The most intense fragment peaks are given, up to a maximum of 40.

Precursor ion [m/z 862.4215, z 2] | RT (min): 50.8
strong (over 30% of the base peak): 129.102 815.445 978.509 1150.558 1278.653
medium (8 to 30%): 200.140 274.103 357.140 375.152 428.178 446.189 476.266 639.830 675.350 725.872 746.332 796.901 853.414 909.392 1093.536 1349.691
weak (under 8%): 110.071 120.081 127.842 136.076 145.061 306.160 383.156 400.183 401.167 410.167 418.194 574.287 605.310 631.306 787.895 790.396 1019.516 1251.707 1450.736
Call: SGETAKGDYPLEAVRM
How sure: secure
Elemental formula: C73H118N20O26S
Share of listed intensity explained: 85%
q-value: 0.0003
Residues the ladder does not order: S1-G2, P10-L11, A13-V14
Explained peaks:
136.08  Y immonium
145.06  b_2
200.14  int AK
274.10  b_3
306.16  y_2
357.14  b_4-H2O
375.15  b_4
418.19  a_5
428.18  b_5-H2O
446.19  b_5
476.27  y_4
574.29  b_6
605.31  y_5
631.31  b_7
639.83  y_11(2+)
675.35  y_12(2+)
725.87  y_13(2+)
746.33  b_8
787.90  b_15(2+)
790.40  y_14(2+)
815.45  y_7
853.41  parent-H2O(2+)
909.39  b_9
978.51  y_8
1093.54  y_9
1150.56  y_10
1278.65  y_11
1349.69  y_12
1450.74  y_13

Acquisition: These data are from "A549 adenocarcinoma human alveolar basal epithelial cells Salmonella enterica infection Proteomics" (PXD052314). Organisms in this study: Escherichia coli and Homo sapiens. The study asks whether proteasome-derived peptides act as antimicrobial defense peptides and how proteasome composition changes during bacterial infection. A549 lung epithelial cells were infected with Salmonella enterica for 1 or 4 hours in triplicate and analysed by whole-cell shotgun proteomics, peptidomics of proteasome-derived peptides (MAPP) and proteasome pull-down proteomics. Experimental condition: strain: A549; material: cells. The samples were not digested with a protease. Acquisition details: instrument Orbitrap Exploris 480, fragmentation HCD.